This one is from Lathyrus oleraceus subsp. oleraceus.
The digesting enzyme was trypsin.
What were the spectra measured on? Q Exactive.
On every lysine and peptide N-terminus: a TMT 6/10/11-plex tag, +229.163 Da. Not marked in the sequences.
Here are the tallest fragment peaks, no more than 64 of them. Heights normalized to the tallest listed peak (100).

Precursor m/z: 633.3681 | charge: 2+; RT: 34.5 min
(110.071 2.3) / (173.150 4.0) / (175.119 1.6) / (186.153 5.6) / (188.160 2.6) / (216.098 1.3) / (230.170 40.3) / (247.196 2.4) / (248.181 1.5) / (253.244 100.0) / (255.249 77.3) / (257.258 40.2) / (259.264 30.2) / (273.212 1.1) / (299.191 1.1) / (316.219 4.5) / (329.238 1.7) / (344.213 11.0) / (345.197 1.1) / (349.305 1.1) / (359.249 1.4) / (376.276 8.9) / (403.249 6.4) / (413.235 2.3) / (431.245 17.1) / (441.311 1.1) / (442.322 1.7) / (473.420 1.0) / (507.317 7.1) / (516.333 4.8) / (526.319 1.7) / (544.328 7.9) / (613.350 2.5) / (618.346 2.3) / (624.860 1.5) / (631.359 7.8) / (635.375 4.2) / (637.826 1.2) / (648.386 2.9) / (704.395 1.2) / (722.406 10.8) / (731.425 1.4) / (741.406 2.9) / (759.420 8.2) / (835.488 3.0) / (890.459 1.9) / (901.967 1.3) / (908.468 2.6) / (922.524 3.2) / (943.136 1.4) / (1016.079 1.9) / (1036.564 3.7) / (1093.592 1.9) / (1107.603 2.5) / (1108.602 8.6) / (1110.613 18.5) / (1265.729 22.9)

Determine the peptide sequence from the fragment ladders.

Charge 2+ and m/z 633.3681 put the neutral mass of the precursor at 1264.722 Da.

y fragments, read from the C-terminus, starting with one water and one proton (19.018):
y1 376.276: +357.258 = K(+229.16)
y2 507.317: +131.041 = M
y3 635.375: +128.058 = Q
y4 722.406: +87.031 = S
y5 835.488: +113.082 = L/I
y6 922.524: +87.036 = S
Intact peptide (MH+) less the final y ion: 343.20 = N with the terminal +229.16

Beginning at a proton (1.007), read the b ions from the N-terminus:
b1 344.213: +343.206 = N with the terminal +229.16
b2 431.245: +87.032 = S
b3 544.328: +113.083 = L/I
b4 631.359: +87.031 = S
b5 759.420: +128.061 = Q
b6 890.459: +131.039 = M
Subtract the last b ion from the whole peptide (MH+, less water): 357.26 = K(+229.16)

Peptide: NSISQMK | calculated mass: 1264.722 Da. The ladders do not distinguish L from I.

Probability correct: 0.99
Ion assignments:
230.170 → cleaved tag
316.219 → a1
344.213 → b1
359.249 → y1-17
376.276 → y1
403.249 → a2
413.235 → b2-18
431.245 → b2
507.317 → y2
516.333 → a3
526.319 → b3-18
544.328 → b3
613.350 → b4-18
618.346 → y3-17
624.860 → prec-17(2+)
631.359 → b4
635.375 → y3
704.395 → y4-18
722.406 → y4
731.425 → a5
741.406 → b5-18
759.420 → b5
835.488 → y5
890.459 → b6
922.524 → y6
1265.729 → prec